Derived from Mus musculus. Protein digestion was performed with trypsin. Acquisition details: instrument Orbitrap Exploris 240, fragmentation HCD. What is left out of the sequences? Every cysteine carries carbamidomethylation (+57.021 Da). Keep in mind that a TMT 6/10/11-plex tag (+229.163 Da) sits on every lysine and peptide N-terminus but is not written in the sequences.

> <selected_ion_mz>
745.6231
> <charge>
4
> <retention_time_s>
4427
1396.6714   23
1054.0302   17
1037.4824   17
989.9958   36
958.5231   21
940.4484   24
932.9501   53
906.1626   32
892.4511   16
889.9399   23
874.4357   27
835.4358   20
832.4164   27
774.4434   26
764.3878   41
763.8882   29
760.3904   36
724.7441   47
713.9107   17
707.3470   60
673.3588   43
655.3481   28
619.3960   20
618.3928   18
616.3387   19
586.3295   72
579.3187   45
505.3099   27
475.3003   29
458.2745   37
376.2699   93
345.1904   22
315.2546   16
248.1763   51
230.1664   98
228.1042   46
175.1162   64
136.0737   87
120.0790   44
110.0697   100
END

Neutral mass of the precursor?
2978.463 Da [(m/z − 1.00728) × 4].

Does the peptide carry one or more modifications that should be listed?
Modifications to report: none.

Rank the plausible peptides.
  DLQSSNQLSNHISSLFREDQIYR (99%)

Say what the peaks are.
H immonium: 110.0697
tag ion: 230.1664
Y immonium: 136.0737
b3: 586.3295
y1: 175.1162
y11^2: 707.3470
y15^2: 932.9501
y4: 579.3187
F immonium: 120.0790
b4: 673.3588
y12^2 M+1: 764.3878
b2: 458.2745
b5: 760.3904
y12^2: 763.8882
b4-H2O: 655.3481
b6: 874.4357
y13^2: 832.4164
y11-NH3: 1396.6714
b1: 345.1904

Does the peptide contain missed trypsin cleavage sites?
Yes: after R17 (1 in all).